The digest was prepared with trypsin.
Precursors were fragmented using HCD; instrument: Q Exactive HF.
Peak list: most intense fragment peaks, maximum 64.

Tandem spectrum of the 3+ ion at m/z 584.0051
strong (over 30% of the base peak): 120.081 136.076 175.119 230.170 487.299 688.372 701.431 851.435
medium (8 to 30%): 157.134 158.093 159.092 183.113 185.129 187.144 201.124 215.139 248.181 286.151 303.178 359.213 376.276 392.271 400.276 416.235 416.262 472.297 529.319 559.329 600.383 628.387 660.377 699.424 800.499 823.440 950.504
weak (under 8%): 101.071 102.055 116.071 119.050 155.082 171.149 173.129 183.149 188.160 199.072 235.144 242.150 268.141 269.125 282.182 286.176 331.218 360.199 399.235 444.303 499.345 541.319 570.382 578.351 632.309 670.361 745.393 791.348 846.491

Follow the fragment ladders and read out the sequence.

The 3+ precursor at m/z 584.0051 corresponds to a neutral mass of 1748.993 Da.

y ladder as read from the C-terminus, with water plus a proton (19.018) as the base:
y1 175.119: +156.101 = R
y2 303.178: +128.059 = Q
y3 416.262: +113.084 = L/I
y4 487.299: +71.037 = A
y5 600.383: +113.084 = L/I
y6 701.431: +101.048 = T
y7 800.499: +99.068 = V
Final y -> MH+: 949.50 = an unassigned stretch

b-ion ladder, read starting at the N-terminus, from a single proton (1.007):
b1 359.213: +358.206 = E with the terminal +229.16
b2 472.297: +113.084 = L/I
b3 559.329: +87.032 = S
b4 688.372: +129.043 = E
b5 851.435: +163.063 = Y
b6 950.504: +99.069 = V

The matching peptide is [TMT6plex]-EISEYVVTLALQR; 1748.988 Da is its calculated mass. Telling L from I takes more than these masses.

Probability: 99%
Ions assigned:
mz,ion
101.071,imm(Q)
102.055,imm(E)
136.076,imm(Y)
157.134,int. LA-CO
158.093,y(1)-NH3
173.129,int. IS-CO
175.119,y(1)
183.113,int. IS-H2O
185.129,int. LA
187.144,int. TL-CO
201.124,int. IS
215.139,int. TL
230.170,whole tag
242.150,int. LQ
286.151,y(2)-NH3
286.176,int. TLA
303.178,y(2)
331.218,a(1)
359.213,b(1)
399.235,y(3)-NH3
416.262,y(3)
444.303,a(2)
472.297,b(2)
487.299,y(4)
541.319,b(3)-H2O
559.329,b(3)
600.383,y(5)
660.377,a(4)
670.361,b(4)-H2O
688.372,b(4)
701.431,y(6)
800.499,y(7)
823.440,a(5)
851.435,b(5)
950.504,b(6)